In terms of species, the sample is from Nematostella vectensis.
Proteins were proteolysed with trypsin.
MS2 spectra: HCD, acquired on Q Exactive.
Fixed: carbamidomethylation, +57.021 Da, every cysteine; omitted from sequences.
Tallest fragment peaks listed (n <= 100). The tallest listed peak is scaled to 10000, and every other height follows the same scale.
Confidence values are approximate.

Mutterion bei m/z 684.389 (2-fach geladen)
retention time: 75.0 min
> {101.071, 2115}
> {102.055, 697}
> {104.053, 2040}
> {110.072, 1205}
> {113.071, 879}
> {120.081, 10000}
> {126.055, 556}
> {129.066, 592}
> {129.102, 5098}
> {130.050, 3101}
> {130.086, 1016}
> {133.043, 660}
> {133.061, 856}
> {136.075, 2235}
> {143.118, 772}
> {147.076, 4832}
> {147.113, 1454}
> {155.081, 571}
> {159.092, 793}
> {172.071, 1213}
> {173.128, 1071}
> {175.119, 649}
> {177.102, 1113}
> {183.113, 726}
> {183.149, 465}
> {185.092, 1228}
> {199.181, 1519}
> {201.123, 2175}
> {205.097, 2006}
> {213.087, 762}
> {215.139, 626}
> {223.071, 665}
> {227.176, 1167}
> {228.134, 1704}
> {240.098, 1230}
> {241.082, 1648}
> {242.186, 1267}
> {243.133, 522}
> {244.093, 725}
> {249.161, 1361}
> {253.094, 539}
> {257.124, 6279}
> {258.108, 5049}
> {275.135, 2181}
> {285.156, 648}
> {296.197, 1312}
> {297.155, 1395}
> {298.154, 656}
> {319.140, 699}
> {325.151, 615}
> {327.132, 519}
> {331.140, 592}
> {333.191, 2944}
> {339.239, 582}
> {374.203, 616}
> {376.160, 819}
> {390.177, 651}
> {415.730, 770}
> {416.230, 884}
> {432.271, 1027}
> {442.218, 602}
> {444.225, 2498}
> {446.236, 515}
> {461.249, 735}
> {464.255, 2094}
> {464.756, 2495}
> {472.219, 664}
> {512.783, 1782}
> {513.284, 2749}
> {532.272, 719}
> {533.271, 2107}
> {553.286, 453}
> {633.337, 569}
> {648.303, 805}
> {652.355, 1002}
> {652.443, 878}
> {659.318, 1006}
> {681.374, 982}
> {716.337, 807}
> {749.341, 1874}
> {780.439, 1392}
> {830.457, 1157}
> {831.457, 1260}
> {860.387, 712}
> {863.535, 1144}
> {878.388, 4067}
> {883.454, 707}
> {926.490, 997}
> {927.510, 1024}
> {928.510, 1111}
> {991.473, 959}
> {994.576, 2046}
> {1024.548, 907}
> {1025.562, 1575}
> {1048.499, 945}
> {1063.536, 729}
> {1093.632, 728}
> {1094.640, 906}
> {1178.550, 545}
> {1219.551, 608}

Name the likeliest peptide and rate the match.
VTIKPIGPGMVQQ
Assignment confidence: 99%
Other possibilities: -

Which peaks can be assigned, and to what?
101.071 (imm. Q); 104.053 (imm. M); 129.066 (y1-H2O+); 130.050 (y1-NH3+); 147.076 (y1+); 173.128 (a2+); 183.113 (b2-H2O+); 201.123 (b2+); 257.124 (y2-H2O+); 258.108 (y2-NH3+); 275.135 (y2+); 296.197 (b3-H2O+); 339.239 (internal-IKP); 374.203 (y3+); 432.271 (b9++); 652.443 (b6+); 659.318 (y6+); 716.337 (y7+); 863.535 (b9+); 994.576 (b10+)

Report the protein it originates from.
Uncharacterized protein (NEMVEDRAFT_v1g118966, A7SHV1), residues 165 to 177.

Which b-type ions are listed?
b2, b6, b9 and b10.

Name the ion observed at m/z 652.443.
Assignment for m/z 652.443: b6+, i.e. the first 6 residues (VTIKPI), charge 1+.